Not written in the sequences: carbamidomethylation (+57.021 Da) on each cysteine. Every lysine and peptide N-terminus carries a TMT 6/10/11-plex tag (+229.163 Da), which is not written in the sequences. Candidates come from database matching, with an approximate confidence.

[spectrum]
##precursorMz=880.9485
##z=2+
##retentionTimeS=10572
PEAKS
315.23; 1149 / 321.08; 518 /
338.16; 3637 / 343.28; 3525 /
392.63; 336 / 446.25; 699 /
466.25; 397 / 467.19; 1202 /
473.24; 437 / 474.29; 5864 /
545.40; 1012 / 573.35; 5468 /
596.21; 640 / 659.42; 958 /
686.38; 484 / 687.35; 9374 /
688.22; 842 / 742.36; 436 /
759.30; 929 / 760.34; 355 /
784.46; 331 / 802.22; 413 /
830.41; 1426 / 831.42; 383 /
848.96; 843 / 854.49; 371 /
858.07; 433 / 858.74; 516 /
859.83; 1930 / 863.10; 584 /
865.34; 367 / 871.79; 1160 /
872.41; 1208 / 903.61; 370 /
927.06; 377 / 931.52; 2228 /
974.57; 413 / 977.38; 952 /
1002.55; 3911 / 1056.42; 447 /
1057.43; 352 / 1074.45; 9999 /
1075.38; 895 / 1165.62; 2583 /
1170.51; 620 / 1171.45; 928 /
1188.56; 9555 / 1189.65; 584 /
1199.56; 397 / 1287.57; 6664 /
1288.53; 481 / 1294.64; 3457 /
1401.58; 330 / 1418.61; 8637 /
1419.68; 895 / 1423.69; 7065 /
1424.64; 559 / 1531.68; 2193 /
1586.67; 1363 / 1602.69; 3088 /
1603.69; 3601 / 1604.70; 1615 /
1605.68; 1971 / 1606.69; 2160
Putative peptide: LMVNPFAYEEYR, probability 99%
Molecular formula: C79[13C]4H122N17[15N]O22S
Theoretical neutral mass: 1759.8806 Da
Error: +1.0 ppm
Matched intensity: 81%
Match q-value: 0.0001
Protein's organism: Homo sapiens
Measured neutral mass: 1759.882 Da
Stretches of unproven order: none
Assignments: 315.23 (a1), 321.08 (y2-NH3), 338.16 (y2), 343.28 (b1), 446.25 (a2), 467.19 (y3), 474.29 (b2), 545.40 (a3), 573.35 (b3), 596.21 (y4), 659.42 (a4), 687.35 (b4), 688.22 (b4 13C), 742.36 (y5-NH3), 759.30 (y5), 760.34 (y5 13C), 784.46 (b5), 830.41 (y6), 831.42 (y6 13C), 871.79 (parent-H2O^2), 931.52 (b6), 974.57 (a7), 977.38 (y7), 1002.55 (b7), 1056.42 (y8-H2O), 1074.45 (y8), 1075.38 (y8 13C), 1165.62 (b8), 1170.51 (y9-H2O), 1171.45 (y9-NH3), 1188.56 (y9), 1189.65 (y9 13C), 1287.57 (y10), 1288.53 (y10 13C), 1294.64 (b9), 1401.58 (y11-NH3), 1418.61 (y11), 1419.68 (y11 13C), 1423.69 (b10), 1424.64 (b10 13C), 1586.67 (b11)

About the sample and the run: The sample comes from Homo sapiens. Sample conditions: run type: fraction series; strain: Jurkat; material: cells; health: T-cell acute lymphoblastic leukemia cell line; time: 4 hours; tmt channels: vehicle (DMSO) x3, ALV1 1 µM, ALV2 1 µM; fraction: 6. The proteins were cleaved with trypsin. Instrument = Orbitrap Fusion Lumos; fragmentation = CID. Low-resolution MS/MS; allow 0.5 m/z on fragment masses.